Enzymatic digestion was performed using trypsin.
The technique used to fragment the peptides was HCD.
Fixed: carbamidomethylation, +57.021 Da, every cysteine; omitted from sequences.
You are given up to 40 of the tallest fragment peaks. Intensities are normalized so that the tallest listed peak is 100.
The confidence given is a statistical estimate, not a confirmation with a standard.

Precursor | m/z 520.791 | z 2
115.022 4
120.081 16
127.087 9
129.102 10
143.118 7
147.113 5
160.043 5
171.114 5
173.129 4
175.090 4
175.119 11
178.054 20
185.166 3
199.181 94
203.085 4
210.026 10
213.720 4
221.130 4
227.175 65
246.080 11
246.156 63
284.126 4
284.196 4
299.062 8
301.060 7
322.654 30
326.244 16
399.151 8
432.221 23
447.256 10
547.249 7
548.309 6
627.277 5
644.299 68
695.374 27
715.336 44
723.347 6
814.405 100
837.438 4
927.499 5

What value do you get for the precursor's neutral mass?
The neutral mass is 1039.567 Da, from (m/z − 1.00728) × 2.

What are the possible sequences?
1) LIVAPDADAR, firm, 99%

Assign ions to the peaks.
mz,ion
175.119,y1 +R
246.156,y2 +A
432.221,y4 +AD
547.249,y5 +D
644.299,y6 +P
322.654,y6²⁺
715.336,y7 +A
814.405,y8 +V
927.499,y9 +I
227.175,b2 +LI
326.244,b3 +V
627.277,y6-NH3
199.181,a2
143.118,VA-CO internal
171.114,VA internal
284.126,APD internal
284.196,IVA internal
399.151,PDAD internal

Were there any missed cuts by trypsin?
It has none.

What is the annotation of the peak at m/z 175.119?
m/z 175.119 is due to y1, that is, the last residue (R), charge 1+.

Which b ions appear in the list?
b2 and b3.

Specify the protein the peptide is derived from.
Zinc transporter 7 (SLC30A7, Q8NEW0), residues 340 to 349.